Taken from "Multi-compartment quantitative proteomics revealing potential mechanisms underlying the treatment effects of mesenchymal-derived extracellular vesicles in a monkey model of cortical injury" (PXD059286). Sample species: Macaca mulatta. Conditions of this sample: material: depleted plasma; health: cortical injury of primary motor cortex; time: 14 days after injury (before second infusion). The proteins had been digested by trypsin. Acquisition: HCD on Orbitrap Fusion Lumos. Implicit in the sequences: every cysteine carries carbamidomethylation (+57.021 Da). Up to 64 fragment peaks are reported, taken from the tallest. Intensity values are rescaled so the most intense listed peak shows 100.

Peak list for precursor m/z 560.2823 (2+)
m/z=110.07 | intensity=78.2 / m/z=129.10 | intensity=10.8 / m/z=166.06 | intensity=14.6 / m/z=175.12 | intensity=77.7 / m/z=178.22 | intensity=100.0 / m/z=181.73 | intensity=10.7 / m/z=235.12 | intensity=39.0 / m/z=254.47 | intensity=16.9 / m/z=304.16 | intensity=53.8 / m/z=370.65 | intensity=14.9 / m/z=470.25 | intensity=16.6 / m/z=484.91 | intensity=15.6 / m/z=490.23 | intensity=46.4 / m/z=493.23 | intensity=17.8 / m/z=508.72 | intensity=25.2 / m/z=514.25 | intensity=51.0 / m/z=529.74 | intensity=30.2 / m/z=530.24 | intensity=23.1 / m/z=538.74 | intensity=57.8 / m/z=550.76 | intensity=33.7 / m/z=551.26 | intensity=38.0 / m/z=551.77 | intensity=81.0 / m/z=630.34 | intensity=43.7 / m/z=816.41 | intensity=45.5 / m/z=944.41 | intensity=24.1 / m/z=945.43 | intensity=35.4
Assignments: 175.12 = y1, 304.16 = y2, 490.23 = y4, 551.77 = precursor-NH3++, 630.34 = b5, 816.41 = b7
Matches: {"RMKVDGEER": "fairly confident, 90%"}
Modified residues: none | Error: -0.2 ppm | Explained intensity: 35% | Bond coverage: 3 of 8 | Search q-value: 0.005 | Order not fixed by the main ion series: R1-D5, G6-E7